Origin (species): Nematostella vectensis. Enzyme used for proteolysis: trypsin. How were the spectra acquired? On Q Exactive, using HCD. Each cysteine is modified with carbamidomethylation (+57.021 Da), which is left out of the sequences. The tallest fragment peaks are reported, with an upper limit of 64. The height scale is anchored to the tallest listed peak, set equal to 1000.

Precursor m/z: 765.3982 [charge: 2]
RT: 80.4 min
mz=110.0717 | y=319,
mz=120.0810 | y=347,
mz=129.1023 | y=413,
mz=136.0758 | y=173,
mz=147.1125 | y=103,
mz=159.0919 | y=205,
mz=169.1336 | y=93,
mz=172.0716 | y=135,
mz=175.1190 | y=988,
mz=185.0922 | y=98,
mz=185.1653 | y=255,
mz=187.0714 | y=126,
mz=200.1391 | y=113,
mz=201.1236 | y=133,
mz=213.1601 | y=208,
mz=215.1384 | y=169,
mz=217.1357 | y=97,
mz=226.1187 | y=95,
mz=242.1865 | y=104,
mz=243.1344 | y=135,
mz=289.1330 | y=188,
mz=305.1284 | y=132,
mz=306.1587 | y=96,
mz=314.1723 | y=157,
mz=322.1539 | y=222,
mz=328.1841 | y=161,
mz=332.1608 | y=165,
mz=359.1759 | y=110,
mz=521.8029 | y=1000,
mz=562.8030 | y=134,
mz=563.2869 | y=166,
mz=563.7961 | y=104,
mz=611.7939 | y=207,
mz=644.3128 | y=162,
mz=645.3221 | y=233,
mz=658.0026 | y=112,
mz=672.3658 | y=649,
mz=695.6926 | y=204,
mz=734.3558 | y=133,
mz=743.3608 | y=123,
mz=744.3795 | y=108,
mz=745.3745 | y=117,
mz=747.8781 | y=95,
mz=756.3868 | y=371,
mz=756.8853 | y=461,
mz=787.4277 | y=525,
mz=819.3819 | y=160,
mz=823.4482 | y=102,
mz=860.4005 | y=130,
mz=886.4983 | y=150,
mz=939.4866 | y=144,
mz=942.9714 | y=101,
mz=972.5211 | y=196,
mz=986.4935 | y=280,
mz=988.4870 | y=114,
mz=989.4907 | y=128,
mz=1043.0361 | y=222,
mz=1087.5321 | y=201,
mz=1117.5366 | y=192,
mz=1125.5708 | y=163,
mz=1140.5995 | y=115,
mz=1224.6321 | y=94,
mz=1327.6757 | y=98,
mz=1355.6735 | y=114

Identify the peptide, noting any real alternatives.
GESVDRVPVWVMR
Estimated confidence: very high, 99%

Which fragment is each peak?
521.8029 → y(8)²⁺
175.1190 → y(1)
672.3658 → y(11)²⁺
787.4277 → y(6)
756.8853 → prec-NH3²⁺
756.3868 → prec-H2O²⁺
159.0919 → immonium W
289.1330 → y(2)-NH3
563.2869 → b(10)²⁺
1125.5708 → b(10)
886.4983 → y(7)
939.4866 → b(9)
187.0714 → b(2)
743.3608 → b(7)
1140.5995 → y(9)-NH3
1355.6735 → b(12)
1327.6757 → a(12)
306.1587 → y(2)
1224.6321 → b(11)

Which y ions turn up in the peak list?
y1, y2, y6, y7, y8 and y11.

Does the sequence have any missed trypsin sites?
Yes, 1: after R6.

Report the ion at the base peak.
That peak, m/z 521.8029, is y(8)²⁺: the last 8 residues (RVPVWVMR), charge 2+.

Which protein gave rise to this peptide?
Uroporphyrinogen decarboxylase (NEMVEDRAFT_v1g190553, A7SJQ0), residues 24 to 36.